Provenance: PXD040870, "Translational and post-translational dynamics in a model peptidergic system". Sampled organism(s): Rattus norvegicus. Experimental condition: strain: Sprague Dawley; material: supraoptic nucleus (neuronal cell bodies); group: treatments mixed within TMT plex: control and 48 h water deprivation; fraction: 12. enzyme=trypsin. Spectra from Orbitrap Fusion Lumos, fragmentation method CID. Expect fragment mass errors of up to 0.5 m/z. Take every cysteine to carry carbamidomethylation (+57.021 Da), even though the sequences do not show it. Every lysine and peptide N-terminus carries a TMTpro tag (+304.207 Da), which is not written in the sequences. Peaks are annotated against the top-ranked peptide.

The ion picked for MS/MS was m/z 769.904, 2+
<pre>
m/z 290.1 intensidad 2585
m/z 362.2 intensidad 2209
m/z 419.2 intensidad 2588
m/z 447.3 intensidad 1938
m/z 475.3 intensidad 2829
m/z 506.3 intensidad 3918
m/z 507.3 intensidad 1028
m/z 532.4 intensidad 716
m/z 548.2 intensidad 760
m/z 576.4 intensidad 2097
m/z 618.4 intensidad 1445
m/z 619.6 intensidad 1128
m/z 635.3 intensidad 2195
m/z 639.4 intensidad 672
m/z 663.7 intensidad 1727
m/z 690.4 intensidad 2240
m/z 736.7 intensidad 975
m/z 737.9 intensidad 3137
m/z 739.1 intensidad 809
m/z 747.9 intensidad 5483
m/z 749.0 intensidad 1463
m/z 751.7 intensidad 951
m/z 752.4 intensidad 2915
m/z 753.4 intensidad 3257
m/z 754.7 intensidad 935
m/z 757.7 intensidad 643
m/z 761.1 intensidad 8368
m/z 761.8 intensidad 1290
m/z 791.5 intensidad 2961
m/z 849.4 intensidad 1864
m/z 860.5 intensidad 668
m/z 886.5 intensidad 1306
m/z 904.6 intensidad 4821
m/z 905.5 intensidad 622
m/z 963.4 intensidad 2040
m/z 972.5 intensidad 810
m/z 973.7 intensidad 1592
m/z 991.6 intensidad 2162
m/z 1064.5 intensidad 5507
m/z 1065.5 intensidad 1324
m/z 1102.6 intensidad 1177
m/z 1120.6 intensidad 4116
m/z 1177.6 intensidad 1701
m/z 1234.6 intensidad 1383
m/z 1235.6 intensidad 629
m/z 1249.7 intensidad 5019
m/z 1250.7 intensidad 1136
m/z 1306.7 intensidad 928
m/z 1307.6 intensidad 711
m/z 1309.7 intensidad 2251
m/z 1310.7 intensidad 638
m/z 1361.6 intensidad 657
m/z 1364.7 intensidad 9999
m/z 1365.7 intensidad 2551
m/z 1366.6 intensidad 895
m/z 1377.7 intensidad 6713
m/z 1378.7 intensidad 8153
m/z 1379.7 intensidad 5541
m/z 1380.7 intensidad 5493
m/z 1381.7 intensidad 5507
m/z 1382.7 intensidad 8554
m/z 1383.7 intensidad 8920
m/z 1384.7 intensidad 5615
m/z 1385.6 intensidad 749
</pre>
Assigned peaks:
290.1  y2 +DR
419.2  y3 +E
548.2  y4 +E
635.3  y5 +S
849.4  y7 +TL
963.4  y8 +N
1064.5  y9 +T
1177.6  y10 +I
362.2  b1 +G
475.3  b2 +I
576.4  b3 +T
690.4  b4 +N
791.5  b5 +T
904.6  b6 +L
991.6  b7 +S
1120.6  b8 +E
1249.7  b9 +E
1364.7  b10 +D
886.5  b6-H2O
1102.6  b8-H2O
447.3  a2
761.1  parent-H2O++
905.5  b6 13C
1065.5  y9 13C
1250.7  b9 13C
1365.7  b10 13C
Candidate: GITNTLSEEDR
Conf.: 99%
Mods: only the fixed ones
Elemental formula: C57[13C]7H108N16[15N]2O25
Matched intensity: 43%
Bond coverage: 10 of 10
Measured neutral mass: 1537.793 Da
Order not shown by the fragments: none